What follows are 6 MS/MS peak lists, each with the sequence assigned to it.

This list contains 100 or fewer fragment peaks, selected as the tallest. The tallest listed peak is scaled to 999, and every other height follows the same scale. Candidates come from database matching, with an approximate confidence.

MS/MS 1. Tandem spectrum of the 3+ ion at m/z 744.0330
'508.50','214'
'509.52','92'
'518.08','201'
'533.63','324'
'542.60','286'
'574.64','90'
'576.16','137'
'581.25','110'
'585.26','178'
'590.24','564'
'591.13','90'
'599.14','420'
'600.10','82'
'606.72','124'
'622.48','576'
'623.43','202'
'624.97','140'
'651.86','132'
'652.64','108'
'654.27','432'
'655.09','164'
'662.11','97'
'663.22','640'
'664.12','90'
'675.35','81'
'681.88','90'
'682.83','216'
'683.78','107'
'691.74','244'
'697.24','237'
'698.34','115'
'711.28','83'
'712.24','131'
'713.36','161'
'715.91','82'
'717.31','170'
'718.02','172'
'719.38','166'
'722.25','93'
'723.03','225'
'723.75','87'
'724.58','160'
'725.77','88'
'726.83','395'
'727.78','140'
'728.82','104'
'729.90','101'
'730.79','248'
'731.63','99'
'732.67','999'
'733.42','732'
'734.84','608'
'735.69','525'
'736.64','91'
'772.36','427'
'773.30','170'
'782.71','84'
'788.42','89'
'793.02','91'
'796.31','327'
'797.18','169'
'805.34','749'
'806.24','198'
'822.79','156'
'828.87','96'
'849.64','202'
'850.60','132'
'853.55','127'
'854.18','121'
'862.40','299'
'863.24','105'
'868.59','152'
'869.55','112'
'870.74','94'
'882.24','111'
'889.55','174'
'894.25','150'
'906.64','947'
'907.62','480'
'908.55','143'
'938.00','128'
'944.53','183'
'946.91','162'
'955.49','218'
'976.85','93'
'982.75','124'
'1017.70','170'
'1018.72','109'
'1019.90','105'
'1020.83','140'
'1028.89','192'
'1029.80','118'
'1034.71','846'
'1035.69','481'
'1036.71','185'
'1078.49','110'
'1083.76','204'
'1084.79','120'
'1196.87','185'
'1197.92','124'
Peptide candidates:
* FLGHNGEINTLQGNLNWM(+15.99)R 99%
Molecular formula: C97H148N30O29S | Calculated mass: 2229.0749 Da
Fragment annotation:
508.50	y3
509.52	y3 13C
533.63	b10-H2O^2
542.60	b10^2
574.64	y9^2
599.14	b11^2
622.48	y4
623.43	y4 13C
624.97	y10^2
663.22	b12^2
691.74	b13^2
805.34	b15^2
849.64	y6
862.40	b16^2
868.59	b8
906.64	y7
907.62	y7 13C
982.75	b9
1028.89	b18^2
1034.71	y8
1035.69	y8 13C
1083.76	b10
1084.79	b10 13C
1196.87	b11
1197.92	b11 13C

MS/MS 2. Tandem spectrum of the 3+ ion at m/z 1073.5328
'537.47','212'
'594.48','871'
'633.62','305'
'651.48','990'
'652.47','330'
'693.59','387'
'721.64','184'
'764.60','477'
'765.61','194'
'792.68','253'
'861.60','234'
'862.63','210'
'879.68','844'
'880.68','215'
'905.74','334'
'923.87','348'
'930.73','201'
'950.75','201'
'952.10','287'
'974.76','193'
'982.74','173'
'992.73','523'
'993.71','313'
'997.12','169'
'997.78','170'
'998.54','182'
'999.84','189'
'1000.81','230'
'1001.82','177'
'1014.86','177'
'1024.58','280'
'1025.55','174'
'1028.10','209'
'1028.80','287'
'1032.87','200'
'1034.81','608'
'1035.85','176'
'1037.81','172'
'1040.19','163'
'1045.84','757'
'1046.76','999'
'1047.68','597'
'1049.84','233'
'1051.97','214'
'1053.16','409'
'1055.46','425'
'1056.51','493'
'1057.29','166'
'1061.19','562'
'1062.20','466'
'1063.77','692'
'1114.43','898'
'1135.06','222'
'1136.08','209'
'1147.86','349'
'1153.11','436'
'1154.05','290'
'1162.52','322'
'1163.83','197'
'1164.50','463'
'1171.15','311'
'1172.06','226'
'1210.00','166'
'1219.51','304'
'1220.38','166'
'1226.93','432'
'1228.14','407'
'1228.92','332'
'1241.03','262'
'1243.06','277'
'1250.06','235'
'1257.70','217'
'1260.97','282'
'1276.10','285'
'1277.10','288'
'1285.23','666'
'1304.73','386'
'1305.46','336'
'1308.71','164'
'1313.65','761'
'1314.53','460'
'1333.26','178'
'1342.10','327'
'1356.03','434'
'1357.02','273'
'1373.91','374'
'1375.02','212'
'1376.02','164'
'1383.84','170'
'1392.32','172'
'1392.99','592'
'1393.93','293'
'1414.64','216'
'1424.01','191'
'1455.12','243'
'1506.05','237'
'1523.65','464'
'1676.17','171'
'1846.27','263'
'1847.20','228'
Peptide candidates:
* M(+15.99)LLTFVDNLPNGNETGIFYALDLGGTNFR 90%
Molecular formula: C145H220N36O45S | Calculated mass: 3217.5754 Da
Fragment annotation:
537.47	y4
594.48	y5
651.48	y6
652.47	y6 13C
721.64	b6
764.60	y7
765.61	y7 13C
861.60	y8-H2O
879.68	y8
880.68	y8 13C
923.87	b17^2
950.75	b8
992.73	y9
993.71	y9 13C
997.12	b18^2
1046.76	b9-NH3 or y10-NH3
1063.77	y10 or b9
1114.43	b20^2
1219.51	b22-H2O^2
1226.93	y11
1250.06	y23^2
1342.10	b25^2
1373.91	y12
1375.02	y12 13C
1392.32	b26^2

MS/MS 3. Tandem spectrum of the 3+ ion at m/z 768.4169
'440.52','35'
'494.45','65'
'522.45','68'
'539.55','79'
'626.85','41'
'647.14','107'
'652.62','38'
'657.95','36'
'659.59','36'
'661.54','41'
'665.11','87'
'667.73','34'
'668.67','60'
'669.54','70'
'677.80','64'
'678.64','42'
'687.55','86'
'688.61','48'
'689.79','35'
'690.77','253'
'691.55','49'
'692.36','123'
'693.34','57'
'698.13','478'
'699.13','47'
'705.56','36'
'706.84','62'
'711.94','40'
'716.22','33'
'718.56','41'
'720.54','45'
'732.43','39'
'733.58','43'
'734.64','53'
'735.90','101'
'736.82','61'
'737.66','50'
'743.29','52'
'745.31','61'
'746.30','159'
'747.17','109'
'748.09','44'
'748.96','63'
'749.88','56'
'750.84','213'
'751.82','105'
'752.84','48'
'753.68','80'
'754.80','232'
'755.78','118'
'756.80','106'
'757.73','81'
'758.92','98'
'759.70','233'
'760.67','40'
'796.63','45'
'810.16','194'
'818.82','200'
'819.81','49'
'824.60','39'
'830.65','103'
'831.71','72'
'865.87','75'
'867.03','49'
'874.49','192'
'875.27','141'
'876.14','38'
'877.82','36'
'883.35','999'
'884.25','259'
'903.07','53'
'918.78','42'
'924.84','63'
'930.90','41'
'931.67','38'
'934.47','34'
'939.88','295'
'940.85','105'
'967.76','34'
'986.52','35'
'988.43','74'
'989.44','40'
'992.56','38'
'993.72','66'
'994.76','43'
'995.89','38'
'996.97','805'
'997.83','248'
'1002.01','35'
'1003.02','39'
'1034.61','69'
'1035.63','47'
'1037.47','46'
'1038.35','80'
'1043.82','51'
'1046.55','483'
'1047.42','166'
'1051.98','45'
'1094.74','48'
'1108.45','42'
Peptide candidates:
* VLVNIEQQSPDIAQGVHGLGTK 90%
Molecular formula: C100H167N29O33 | Calculated mass: 2302.2281 Da
Fragment annotation:
647.14	y13^2
690.77	y14^2
698.13	y20^3
754.80	y15^2
818.82	y16^2
883.35	y17^2
939.88	y18^2
996.97	y19^2

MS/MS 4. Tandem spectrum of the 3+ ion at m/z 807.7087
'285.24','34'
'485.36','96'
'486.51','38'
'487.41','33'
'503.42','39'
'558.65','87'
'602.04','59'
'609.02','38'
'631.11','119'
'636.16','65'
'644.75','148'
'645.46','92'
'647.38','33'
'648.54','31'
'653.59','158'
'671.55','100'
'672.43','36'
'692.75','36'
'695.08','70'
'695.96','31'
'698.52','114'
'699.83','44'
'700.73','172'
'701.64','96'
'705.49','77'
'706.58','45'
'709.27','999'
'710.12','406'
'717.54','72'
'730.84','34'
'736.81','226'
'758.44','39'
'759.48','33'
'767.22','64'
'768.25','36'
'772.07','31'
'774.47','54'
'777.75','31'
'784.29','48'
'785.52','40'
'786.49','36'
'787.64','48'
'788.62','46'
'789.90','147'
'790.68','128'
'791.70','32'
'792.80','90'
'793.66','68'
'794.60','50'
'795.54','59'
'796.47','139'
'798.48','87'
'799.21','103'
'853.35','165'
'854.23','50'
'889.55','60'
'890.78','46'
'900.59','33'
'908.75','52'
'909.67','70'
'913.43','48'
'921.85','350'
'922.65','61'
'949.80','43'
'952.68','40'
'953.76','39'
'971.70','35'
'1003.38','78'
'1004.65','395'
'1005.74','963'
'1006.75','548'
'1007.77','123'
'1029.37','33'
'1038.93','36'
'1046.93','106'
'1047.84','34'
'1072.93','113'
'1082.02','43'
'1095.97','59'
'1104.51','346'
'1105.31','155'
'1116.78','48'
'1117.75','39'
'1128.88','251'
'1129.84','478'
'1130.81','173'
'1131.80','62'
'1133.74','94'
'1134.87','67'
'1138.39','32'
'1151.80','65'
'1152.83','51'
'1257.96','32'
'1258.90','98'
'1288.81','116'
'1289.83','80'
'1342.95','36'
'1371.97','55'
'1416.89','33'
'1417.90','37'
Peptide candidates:
* TLDSYHGDDFHQPNFQTASIK 99%
Molecular formula: C107H153N29O36 | Calculated mass: 2420.1033 Da
Fragment annotation:
558.65	y10-H2O^2
644.75	b11^2
709.27	b12^2
717.54	b6
736.81	y19^3
767.22	y13^2
853.35	y15^2
889.55	b8
908.75	y8
921.85	y16^2
1004.65	b9
1005.74	y9
1006.75	y9 13C
1046.93	y18^2
1072.93	b19-H2O^2
1133.74	y10
1134.87	y10 13C
1138.39	b20^2
1288.81	b11
1289.83	b11 13C
1416.89	b12
1417.90	y12

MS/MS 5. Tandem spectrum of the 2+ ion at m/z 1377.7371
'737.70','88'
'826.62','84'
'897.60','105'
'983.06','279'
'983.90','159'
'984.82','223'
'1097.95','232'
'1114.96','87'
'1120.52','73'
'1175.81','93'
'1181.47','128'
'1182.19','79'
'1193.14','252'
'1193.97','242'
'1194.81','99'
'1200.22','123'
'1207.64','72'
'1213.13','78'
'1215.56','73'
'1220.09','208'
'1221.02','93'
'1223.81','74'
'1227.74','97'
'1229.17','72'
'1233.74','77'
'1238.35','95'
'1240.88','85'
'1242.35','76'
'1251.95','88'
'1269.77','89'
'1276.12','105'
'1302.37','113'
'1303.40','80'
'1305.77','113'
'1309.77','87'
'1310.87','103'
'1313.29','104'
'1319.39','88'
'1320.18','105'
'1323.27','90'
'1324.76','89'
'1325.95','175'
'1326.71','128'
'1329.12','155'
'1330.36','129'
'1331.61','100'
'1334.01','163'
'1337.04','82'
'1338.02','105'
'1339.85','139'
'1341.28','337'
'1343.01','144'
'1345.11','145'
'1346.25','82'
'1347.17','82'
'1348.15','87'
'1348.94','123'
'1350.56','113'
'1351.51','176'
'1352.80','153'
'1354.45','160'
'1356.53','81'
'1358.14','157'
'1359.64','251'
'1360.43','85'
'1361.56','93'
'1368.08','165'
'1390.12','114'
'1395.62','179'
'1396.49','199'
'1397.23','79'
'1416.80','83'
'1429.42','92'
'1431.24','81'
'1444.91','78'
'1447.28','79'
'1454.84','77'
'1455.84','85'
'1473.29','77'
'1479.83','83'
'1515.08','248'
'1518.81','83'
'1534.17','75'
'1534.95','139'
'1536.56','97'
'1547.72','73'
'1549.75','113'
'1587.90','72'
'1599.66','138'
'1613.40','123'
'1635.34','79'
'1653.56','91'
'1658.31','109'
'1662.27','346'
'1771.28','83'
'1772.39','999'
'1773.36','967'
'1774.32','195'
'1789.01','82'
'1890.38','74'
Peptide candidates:
* AGIDPALVQEVFFGNVLSANLGQAPAR 90%
Molecular formula: C124H196N34O37 | Calculated mass: 2753.4501 Da
Fragment annotation:
737.70	b8
826.62	y8
897.60	y9
984.82	y10
1097.95	y11
1213.13	a12
1223.81	b12-NH3
1240.88	b12
1310.87	y13
1368.08	y14
1444.91	b14
1515.08	y15
1658.31	b16
1662.27	y16
1771.28	b17
1890.38	y18

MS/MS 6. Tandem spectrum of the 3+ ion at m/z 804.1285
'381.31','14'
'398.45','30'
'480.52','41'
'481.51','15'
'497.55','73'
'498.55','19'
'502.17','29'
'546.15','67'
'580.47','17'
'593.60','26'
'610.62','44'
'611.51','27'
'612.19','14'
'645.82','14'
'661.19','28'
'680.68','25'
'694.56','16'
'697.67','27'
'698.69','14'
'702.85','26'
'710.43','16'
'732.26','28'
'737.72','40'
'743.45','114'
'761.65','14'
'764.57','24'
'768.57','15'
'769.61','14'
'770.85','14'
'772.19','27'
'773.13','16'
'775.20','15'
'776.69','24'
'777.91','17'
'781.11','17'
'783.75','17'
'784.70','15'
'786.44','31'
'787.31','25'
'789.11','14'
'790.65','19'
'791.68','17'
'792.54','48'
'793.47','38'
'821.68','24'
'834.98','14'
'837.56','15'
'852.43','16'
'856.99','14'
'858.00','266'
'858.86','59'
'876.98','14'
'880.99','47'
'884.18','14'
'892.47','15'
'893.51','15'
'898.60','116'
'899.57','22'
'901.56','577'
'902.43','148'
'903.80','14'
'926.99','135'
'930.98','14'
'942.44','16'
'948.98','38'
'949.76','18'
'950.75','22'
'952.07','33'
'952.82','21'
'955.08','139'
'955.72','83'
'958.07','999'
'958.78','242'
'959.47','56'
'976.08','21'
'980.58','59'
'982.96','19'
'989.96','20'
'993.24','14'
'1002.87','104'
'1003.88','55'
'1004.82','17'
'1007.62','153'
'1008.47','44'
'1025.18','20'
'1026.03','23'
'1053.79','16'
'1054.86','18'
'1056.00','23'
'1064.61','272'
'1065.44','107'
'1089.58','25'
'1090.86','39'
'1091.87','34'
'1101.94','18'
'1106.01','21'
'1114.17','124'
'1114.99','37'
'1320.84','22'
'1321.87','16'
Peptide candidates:
* AIVNVISNPVNSTVPIAAEVFKK 90%
Molecular formula: C110H184N28O32 | Calculated mass: 2409.3631 Da
Fragment annotation:
398.45	b4
480.52	b5-NH3
481.51	b5-NH3 13C
497.55	b5
498.55	b5 13C
610.62	b6
680.68	b7-NH3
697.67	b7
698.69	b7 13C
702.85	y13^2
792.54	y7
1002.87	y9
1003.88	y9 13C

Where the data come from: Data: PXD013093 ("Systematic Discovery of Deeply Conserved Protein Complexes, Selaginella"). The biological source of the sample is Selaginella moellendorffii. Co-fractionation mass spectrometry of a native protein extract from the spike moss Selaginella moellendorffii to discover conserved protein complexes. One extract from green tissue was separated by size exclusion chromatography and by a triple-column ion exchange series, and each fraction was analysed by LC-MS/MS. Native extract in Tris/NaCl/NP40 buffer; SEC or triple-column ion exchange (PolyWax, PolyWax, PolyCAT) HPLC fractionation; SP3 or ultrafiltration buffer exchange, reduction/alkylation, trypsin digest, C18 desalting; 75 min data-dependent LC-MS/MS on Orbitrap Fusion/Lumos. Recorded for this sample: run type: fraction series; material: green tissue; extract: native protein extract, size exclusion chromatography; fraction: SEC fraction 23. The digest was prepared with trypsin. What were the spectra measured on? Orbitrap Fusion Lumos. Low-resolution MS/MS; allow 0.5 m/z on fragment masses.